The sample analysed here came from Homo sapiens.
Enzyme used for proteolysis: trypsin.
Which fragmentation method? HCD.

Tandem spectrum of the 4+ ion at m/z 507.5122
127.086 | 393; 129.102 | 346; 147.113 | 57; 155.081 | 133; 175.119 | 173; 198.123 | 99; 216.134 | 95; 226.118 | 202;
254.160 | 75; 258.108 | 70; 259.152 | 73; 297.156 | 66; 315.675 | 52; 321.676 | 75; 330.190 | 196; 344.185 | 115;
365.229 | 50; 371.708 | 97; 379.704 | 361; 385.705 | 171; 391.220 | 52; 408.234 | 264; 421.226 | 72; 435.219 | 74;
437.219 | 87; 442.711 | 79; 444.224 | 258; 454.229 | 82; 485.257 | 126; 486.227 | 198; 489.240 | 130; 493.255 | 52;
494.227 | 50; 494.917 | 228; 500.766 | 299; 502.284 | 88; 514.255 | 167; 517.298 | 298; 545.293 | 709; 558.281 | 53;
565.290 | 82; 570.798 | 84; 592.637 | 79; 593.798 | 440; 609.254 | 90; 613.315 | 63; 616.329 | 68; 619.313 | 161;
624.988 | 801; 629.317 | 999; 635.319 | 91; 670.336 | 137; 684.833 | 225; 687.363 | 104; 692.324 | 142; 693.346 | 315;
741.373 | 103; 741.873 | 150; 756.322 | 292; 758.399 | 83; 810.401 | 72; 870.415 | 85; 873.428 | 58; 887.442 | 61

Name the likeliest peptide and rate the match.
- GPPRHPQAGEIEAGGAGGGRR | firm, 99%

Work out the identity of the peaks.
y14++: 629.317
y19+++: 624.988
b5+: 545.293
y13++: 593.798
a2+: 127.086
y9++: 379.704
y15++: 693.346
y11++: 500.766
a5+: 517.298
b4+: 408.234
y10++: 444.224
y16+++: 494.917
y15-NH3++: 684.833
internal PQ: 226.118
y1+: 175.119
b7++: 385.705
b10++: 514.255
y16++: 741.873
y8-NH3+: 670.336
b2+: 155.081
y5-NH3+: 485.257
y8++: 344.185
y8+: 687.363
y9-NH3+: 741.373
internal PQ-CO: 198.123
b12++: 635.319
y5+: 502.284
y10-NH3+: 870.415
b11++: 570.798
y9+: 758.399
y12++: 565.290
y18+++: 592.637
b6++: 321.676
internal PR: 254.160
y10-H2O++: 435.219
b8++: 421.226
y17++: 810.401
internal AGE: 258.108
internal PRHPQ: 616.329
internal PQA: 297.156
y7-NH3+: 613.315
y10+: 887.442
internal PRH: 391.220
y20++++: 493.255
y7++: 315.675